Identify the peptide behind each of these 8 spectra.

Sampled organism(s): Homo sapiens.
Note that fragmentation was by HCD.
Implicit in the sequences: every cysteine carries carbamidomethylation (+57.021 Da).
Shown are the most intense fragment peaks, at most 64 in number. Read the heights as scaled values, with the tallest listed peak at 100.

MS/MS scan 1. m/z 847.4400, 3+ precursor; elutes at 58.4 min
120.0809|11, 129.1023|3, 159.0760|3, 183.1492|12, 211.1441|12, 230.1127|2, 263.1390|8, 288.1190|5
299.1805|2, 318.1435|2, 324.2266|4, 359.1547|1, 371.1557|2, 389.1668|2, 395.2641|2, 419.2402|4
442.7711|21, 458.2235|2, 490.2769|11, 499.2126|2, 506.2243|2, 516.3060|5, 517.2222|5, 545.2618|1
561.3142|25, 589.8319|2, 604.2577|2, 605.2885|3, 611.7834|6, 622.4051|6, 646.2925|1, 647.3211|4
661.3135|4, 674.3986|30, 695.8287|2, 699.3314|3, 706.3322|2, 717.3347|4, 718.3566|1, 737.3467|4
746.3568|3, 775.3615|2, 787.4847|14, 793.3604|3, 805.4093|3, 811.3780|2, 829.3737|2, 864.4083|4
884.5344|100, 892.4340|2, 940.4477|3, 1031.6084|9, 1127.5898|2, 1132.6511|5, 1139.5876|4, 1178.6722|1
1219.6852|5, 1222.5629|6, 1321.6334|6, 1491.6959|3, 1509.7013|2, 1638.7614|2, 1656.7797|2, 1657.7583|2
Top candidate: TGETQSLFKDDVSTFPLIAARPF [confident, 99%]
Formula: C116H178N28O36; Calculated monoisotopic mass: 2539.2959 Da; Share of listed intensity explained: 89%; Protein match: Transcription initiation factor TFIID subunit 8 (TAF8, Q7Z7C8); Protein's organism: Homo sapiens
Peaks accounted for:
120.0809 immonium F
159.0760 b2
183.1492 int PL-CO
211.1441 int PL
230.1127 int TQ
263.1390 y2
288.1190 b3
299.1805 int AAR
324.2266 int PLI
359.1547 int ETQ
371.1557 b4-H2O
389.1668 b4
395.2641 int PLIA
419.2402 y3
442.7711 y8 2+
458.2235 int KDDV
490.2769 y4
499.2126 b5-H2O
506.2243 int FKDD
516.3060 y9 2+
517.2222 b5
545.2618 b10-H2O 2+
561.3142 y5
604.2577 b6
611.7834 b11 2+
622.4051 int PLIAAR
661.3135 b12 2+
674.3986 y6
695.8287 b13-H2O 2+
699.3314 b7-H2O
717.3347 b7
746.3568 b14-H2O 2+
787.4847 y7
864.4083 b8
884.5344 y8
1031.6084 y9
1132.6511 y10
1139.5876 b21 2+
1219.6852 y11
1222.5629 b11
1321.6334 b12
1491.6959 b14-H2O
1509.7013 b14
1638.7614 b15-H2O
1656.7797 b15

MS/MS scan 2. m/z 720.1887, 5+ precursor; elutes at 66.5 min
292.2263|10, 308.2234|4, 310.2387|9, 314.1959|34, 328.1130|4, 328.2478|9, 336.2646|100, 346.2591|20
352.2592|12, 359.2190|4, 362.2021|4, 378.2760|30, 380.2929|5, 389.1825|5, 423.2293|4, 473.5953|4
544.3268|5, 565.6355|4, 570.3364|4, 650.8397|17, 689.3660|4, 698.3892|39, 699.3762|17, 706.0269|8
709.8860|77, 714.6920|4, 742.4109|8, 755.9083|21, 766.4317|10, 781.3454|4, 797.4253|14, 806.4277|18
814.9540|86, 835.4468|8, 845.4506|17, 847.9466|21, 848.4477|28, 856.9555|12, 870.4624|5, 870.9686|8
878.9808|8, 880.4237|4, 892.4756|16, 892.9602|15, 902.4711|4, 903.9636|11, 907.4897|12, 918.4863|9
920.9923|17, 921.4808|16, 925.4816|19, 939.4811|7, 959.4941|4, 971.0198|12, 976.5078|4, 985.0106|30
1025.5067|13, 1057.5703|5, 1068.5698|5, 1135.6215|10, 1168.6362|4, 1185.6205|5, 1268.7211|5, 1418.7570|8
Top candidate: ELRGEIFPSRDPITTAGQPLPGERLEIYVQSK [probable, 90%]
Formula: C160H258N44O50; Calculated monoisotopic mass: 3595.8998 Da; Share of listed intensity explained: 56%
Peaks accounted for:
362.2021 y3
423.2293 b7 2+
473.5953 y12 3+
650.8397 b11 2+
689.3660 b19 3+
698.3892 b6
699.3762 b12 2+
709.8860 y12 2+
755.9083 b13 2+
766.4317 y13 2+
797.4253 b14-H2O 2+
806.4277 b14 2+
814.9540 y14 2+
845.4506 b7
847.9466 b15-H2O 2+
848.4477 y7-H2O
856.9555 b15 2+
870.4624 y15-NH3 2+
870.9686 y15-NH3 2+ iso1
878.9808 y15 2+
892.4756 b16 2+
907.4897 y16 2+
920.9923 b17 2+
925.4816 b8-NH3
976.5078 b18-NH3 2+
985.0106 b18 2+
1185.6205 b10
1418.7570 y12

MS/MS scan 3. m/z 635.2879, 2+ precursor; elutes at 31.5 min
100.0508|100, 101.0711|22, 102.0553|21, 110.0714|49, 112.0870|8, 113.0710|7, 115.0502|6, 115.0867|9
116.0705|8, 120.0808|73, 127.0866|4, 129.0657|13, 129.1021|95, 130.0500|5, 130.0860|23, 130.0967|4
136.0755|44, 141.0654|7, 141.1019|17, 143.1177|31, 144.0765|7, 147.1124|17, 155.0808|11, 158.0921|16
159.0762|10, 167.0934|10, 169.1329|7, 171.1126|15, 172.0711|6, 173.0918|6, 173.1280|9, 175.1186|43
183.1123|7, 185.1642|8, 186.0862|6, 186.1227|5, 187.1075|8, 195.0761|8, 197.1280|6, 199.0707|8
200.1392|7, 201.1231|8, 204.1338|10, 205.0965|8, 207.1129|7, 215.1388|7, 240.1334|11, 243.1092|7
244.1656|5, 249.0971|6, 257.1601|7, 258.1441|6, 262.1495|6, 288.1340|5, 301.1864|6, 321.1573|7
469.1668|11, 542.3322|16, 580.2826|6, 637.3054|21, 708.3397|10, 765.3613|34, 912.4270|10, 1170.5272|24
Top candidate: [+42.0106]-GGGGSFGAGGGFGSR [probable, 90%]
Formula: C53H76N18O19; Calculated monoisotopic mass: 1268.5534 Da; Share of listed intensity explained: 28%; Protein match: Keratin, type II cytoskeletal 1 (KRT1, P04264); Protein's organism: Homo sapiens
Peaks accounted for:
112.0870 immonium R-NH3
120.0808 immonium F
129.0657 a2
158.0921 y1-NH3
172.0711 int GGG
175.1186 y1
186.0862 a3
243.1092 int GAGG
262.1495 y2
580.2826 y6
637.3054 y7
708.3397 y8
765.3613 y9
912.4270 y10
1170.5272 y14

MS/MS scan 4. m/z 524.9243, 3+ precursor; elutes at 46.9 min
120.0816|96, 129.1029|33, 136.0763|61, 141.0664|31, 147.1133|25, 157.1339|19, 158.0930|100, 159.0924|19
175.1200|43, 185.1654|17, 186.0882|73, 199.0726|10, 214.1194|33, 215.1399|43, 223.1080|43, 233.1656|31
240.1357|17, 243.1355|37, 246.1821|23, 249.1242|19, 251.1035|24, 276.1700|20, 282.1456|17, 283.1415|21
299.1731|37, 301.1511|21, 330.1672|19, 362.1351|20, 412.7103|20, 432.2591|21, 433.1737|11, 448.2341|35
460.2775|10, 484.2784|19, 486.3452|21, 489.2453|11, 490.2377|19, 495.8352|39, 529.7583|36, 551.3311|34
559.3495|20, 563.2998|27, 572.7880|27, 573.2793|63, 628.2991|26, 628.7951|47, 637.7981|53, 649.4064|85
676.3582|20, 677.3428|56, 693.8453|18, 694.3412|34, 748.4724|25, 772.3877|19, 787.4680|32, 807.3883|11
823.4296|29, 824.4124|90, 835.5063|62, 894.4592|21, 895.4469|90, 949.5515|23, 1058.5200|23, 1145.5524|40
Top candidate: NALESYAFNMKSVV [probable, 90%]
Formula: C70H109N17O22S; Calculated monoisotopic mass: 1571.7654 Da; Share of listed intensity explained: 25%; Protein match: Heat shock 70 kDa protein 1-like (HSPA1L, P34931); Protein's organism: Homo sapiens
Peaks accounted for:
120.0816 immonium F
136.0763 immonium Y
158.0930 a2
448.2341 y8 2+
573.2793 y10 2+
628.7951 y11-H2O 2+
637.7981 y11 2+
694.3412 y12 2+
1058.5200 y9
1145.5524 y10

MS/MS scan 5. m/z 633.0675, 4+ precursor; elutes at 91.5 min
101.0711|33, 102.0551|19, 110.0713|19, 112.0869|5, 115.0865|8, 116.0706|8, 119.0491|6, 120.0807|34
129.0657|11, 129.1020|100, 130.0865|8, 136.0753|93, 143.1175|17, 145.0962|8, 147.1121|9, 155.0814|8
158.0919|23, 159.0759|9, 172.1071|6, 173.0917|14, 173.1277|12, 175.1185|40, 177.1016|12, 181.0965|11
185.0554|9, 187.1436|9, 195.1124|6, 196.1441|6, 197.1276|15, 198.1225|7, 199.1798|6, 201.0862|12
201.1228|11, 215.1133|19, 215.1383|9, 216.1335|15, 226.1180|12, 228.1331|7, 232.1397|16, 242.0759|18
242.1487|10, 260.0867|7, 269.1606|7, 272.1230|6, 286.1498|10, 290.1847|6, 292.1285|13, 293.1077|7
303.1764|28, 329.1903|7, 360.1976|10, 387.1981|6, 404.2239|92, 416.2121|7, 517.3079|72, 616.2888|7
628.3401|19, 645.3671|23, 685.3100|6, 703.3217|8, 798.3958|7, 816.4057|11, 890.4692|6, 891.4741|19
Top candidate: RAEAESWYQTKYEELQITAGR [probable, 90%]
Formula: C111H169N31O37; Calculated monoisotopic mass: 2528.2296 Da; Share of listed intensity explained: 57%; Protein match: Keratin, type II cytoskeletal 6B (KRT6B, P04259); Protein's organism: Homo sapiens
Peaks accounted for:
101.0711 immonium Q
102.0551 immonium E
112.0869 immonium R-NH3
129.0657 int AG
136.0753 immonium Y
145.0962 int TA-CO
155.0814 int TA-H2O
158.0919 y1-NH3
173.0917 int TA
175.1185 y1
187.1436 int IT-CO
197.1276 int IT-H2O
201.0862 int AE
215.1133 y2-NH3
215.1383 int IT
232.1397 y2
242.1487 int LQ
272.1230 int AEA
286.1498 y3-NH3
292.1285 int YQ
303.1764 y3
329.1903 a3
387.1981 y4-NH3
404.2239 y4
517.3079 y5
628.3401 y6-NH3
645.3671 y6

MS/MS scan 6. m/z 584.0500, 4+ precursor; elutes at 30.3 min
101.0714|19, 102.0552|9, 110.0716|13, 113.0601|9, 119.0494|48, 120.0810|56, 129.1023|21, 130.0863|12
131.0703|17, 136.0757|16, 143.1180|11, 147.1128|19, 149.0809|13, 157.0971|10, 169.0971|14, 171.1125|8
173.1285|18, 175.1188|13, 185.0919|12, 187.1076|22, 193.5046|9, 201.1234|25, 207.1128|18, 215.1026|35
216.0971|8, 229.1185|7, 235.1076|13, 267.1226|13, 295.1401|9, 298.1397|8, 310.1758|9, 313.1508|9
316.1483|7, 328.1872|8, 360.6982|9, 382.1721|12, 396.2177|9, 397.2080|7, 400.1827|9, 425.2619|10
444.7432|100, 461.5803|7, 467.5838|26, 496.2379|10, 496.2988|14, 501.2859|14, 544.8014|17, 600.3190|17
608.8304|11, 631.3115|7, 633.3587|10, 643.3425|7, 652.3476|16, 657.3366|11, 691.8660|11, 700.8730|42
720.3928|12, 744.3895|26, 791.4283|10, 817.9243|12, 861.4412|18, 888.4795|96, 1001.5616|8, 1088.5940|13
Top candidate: [+42.0106]-NKVDLSFSPSQSLPASHAHLR [probable, 85%]
Formula: C102H161N31O32; Calculated monoisotopic mass: 2332.1924 Da; Share of listed intensity explained: 76%; Protein match: Alpha-2-macroglobulin (A2M, P01023); Protein's organism: Homo sapiens
Peaks accounted for:
101.0714 immonium Q
110.0716 immonium H
120.0810 immonium F
157.0971 int SP-CO
169.0971 int PA
173.1285 int LS-CO
175.1188 y1
185.0919 int SP
187.1076 int VD-CO
201.1234 int LS
207.1128 int SF-CO
215.1026 int VD
216.0971 int SQ
229.1185 int DL
235.1076 int SF
295.1401 int PSQ-H2O
298.1397 int DLS-H2O
313.1508 int PSQ
316.1483 int DLS
328.1872 int VDL
360.6982 y6 2+
396.2177 y7 2+
400.1827 int SPSQ
425.2619 y3
444.7432 y8 2+
467.5838 y13 3+
496.2988 y4
501.2859 y9 2+
544.8014 y10 2+
600.3190 y11-NH3 2+
608.8304 y11 2+
633.3587 y5
643.3425 y12-H2O 2+
652.3476 y12 2+
691.8660 y13-H2O 2+
700.8730 y13 2+
720.3928 y6
744.3895 y14 2+
791.4283 y7
817.9243 y15 2+
861.4412 y16 2+
888.4795 y8
1001.5616 y9
1088.5940 y10

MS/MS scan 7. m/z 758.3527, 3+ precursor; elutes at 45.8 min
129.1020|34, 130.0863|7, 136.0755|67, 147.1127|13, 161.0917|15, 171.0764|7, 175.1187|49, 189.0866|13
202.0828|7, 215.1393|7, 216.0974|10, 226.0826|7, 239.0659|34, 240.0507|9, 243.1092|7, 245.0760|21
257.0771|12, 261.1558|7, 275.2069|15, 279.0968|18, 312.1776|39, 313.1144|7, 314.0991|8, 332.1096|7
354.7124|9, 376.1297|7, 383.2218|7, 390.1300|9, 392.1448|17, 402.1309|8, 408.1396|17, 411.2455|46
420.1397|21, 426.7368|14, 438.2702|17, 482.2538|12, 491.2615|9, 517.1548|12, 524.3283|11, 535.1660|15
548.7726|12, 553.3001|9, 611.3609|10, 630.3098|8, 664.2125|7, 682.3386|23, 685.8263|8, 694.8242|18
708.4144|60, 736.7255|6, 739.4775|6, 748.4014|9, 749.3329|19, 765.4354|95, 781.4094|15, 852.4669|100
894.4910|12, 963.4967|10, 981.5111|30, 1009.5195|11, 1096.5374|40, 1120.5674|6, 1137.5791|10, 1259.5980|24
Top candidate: [-17.0265]-QMWISKQEYDESGPSIVHR [probable, 90%]
Formula: C100H149N27O32S; Calculated monoisotopic mass: 2272.0583 Da; Share of listed intensity explained: 63%
Peaks accounted for:
136.0755 immonium Y
175.1187 y1
245.0760 int DE
279.0968 int YD
312.1776 y2
314.0991 int DES-H2O
332.1096 int DES
354.7124 y6 2+
383.2218 y7 2+
390.1300 int EYD-H2O
408.1396 int EYD
411.2455 y3
426.7368 y8 2+
482.2538 y9-H2O 2+
491.2615 y9 2+
524.3283 y4
548.7726 y10 2+
611.3609 y5
630.3098 y11 2+
685.8263 y12-H2O 2+
694.8242 y12 2+
708.4144 y6
765.4354 y7
852.4669 y8
963.4967 y9-H2O
981.5111 y9
1096.5374 y10
1259.5980 y11

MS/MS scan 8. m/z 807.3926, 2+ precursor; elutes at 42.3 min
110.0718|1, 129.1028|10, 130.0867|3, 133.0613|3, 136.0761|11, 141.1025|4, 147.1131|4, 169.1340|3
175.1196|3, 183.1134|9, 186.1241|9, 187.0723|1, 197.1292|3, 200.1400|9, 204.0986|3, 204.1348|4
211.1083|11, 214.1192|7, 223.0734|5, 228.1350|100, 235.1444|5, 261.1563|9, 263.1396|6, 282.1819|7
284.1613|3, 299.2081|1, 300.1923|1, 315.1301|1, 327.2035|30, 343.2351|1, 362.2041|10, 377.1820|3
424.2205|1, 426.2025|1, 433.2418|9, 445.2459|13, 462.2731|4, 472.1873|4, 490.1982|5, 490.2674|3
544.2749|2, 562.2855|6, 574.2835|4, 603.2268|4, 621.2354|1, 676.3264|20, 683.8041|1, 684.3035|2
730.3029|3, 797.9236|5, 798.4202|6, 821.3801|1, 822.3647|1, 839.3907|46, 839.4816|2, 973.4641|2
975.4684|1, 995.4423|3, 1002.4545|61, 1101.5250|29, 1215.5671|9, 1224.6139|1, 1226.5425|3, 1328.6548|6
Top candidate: ERINVYYNEATGGK [probable, 90%]
Formula: C70H108N20O24; Calculated monoisotopic mass: 1612.7845 Da; Share of listed intensity explained: 77%; Protein match: Tubulin beta-4B chain (TUBB4B, P68371); Protein's organism: Homo sapiens
Peaks accounted for:
129.1028 y1-H2O
130.0867 y1-NH3
136.0761 immonium Y
147.1131 y1
186.1241 y2-H2O
200.1400 int IN-CO
204.1348 y2
214.1192 int NV
228.1350 int IN
235.1444 int VY-CO
261.1563 y3
263.1396 int VY
315.1301 int NEA
327.2035 int INV
362.2041 y4
377.1820 int NVY
426.2025 int VYY
433.2418 y5
490.2674 int INVY
544.2749 y6-H2O
562.2855 y6
676.3264 y7
821.3801 y8-H2O
822.3647 y8-NH3
839.3907 y8
1002.4545 y9
1101.5250 y10
1215.5671 y11
1328.6548 y12